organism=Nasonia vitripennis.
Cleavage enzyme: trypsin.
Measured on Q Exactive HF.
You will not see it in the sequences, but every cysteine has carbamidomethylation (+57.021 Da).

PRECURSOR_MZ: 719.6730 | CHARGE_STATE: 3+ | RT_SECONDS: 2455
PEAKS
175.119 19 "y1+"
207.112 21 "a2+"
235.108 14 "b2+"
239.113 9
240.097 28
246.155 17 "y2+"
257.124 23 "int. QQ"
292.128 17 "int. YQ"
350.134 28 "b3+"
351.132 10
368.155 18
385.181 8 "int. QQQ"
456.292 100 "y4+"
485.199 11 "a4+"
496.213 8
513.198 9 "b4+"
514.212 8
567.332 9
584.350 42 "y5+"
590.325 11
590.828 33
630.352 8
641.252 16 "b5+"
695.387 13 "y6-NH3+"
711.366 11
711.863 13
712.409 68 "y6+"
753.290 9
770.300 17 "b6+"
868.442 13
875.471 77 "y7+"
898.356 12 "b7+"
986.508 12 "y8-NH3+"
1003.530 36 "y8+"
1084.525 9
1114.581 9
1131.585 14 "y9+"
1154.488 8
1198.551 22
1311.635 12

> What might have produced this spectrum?
YADYQEQQQQYQQPIAR
Conf.: secure, 99%
Could also be: nothing close

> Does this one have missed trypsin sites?
None present.

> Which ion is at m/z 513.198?
The ion observed at m/z 513.198 is b4+. It represents the first 4 residues (YADY), charge 1+.

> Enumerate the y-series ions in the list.
y1, y2, y4, y5, y6, y7, y8 and y9.

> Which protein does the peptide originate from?
Uncharacterized protein (A0A7M7HIP3), residues 166 to 182 (other genes whose proteins hold it: 3).